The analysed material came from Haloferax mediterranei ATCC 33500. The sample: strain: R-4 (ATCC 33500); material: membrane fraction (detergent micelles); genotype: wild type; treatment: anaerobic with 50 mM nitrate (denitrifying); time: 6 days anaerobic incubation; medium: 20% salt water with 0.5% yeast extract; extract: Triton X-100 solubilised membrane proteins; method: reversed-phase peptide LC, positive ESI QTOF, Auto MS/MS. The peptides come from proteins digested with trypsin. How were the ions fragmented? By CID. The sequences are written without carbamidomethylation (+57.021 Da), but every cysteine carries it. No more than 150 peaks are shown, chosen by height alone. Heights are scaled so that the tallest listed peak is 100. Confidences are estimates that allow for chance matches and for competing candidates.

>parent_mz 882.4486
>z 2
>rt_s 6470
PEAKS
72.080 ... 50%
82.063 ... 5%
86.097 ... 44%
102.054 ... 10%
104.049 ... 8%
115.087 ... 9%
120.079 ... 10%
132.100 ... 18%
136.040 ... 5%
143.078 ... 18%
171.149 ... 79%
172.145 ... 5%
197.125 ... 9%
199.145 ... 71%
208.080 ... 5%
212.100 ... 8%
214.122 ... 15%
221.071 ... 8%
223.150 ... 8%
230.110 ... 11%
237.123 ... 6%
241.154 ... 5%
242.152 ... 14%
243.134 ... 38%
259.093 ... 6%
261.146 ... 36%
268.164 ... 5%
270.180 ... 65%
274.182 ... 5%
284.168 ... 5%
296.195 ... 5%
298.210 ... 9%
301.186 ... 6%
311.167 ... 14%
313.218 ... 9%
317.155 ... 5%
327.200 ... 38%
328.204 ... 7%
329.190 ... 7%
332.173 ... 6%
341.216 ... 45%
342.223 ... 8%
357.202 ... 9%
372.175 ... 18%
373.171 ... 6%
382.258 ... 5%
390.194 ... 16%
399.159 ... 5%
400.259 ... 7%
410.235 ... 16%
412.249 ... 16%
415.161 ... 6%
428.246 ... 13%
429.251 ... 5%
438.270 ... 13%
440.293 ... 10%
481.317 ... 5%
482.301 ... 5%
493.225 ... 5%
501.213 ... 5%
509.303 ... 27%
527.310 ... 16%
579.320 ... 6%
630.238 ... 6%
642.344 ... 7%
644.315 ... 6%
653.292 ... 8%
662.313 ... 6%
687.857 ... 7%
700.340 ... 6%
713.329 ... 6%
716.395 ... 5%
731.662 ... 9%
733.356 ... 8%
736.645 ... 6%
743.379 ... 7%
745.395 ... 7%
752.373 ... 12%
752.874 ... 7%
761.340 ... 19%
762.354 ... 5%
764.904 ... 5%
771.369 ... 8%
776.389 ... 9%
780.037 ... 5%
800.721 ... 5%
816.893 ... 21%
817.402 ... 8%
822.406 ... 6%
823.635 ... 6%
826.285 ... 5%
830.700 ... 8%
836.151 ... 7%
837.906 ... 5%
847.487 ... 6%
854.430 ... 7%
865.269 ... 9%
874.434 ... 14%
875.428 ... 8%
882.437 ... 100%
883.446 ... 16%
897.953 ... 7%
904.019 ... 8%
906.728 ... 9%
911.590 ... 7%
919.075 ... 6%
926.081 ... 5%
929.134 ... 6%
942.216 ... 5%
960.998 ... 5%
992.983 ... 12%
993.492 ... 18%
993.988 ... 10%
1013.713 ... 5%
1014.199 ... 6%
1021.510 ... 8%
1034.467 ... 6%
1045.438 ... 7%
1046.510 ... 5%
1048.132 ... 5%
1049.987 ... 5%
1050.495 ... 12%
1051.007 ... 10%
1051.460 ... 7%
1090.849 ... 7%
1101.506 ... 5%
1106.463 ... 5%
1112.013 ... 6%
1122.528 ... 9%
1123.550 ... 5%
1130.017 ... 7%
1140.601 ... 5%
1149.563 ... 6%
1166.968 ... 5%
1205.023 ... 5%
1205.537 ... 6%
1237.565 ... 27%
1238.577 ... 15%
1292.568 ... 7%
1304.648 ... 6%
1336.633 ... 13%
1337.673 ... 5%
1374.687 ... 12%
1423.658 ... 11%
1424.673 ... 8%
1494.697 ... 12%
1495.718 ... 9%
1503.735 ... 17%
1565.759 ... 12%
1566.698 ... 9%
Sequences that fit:
1) VVAASVDTFLHYAEEI: 0.99
PTMs: none | Formula: C81H122N18O26 | Calculated monoisotopic mass: 1762.8778 Da | Mass error: +2.8 ppm | Share of listed intensity explained: 55% | Bond coverage: 13 of 15 | Organism: Haloferax mediterranei | Measured neutral mass: 1762.883 Da
Fragment matches:
- y1+, 132.100
- y2+, 261.146
- y3+, 390.194
- y6+, 761.340
- y7+, 874.434
- y8+, 1021.510
- y9+, 1122.528
- y10+, 1237.565
- y11+, 1336.633
- y12+, 1423.658
- y13+, 1494.697
- y14+, 1565.759
- b2+, 199.145
- b3+, 270.180
- b4+, 341.216
- b5+, 428.246
- b6+, 527.310
- b7+, 642.344
- b8+, 743.379
- b11+, 1140.601
- b13+, 1374.687
- b13++, 687.857
- b14+, 1503.735
- b14++, 752.373
- b15++, 816.893
- y2-H2O+, 243.134
- y3-H2O+, 372.175
- b5-H2O+, 410.235
- b6-H2O+, 509.303
- a2+, 171.149
- precursor++, 882.437
- int(AAS-H2O), 212.100
- int(AAS), 230.110
- int(EE), 259.093
- int(ASVD), 373.171
- immonium V, 72.080
- immonium L/I, 86.097
- immonium E, 102.054
- immonium F, 120.079
- b4+ 13C, 342.223
- b5+ 13C, 429.251
- b14++ 13C, 752.874
- b15++ 13C, 817.402
- y10+ 13C, 1238.577
- y12+ 13C, 1424.673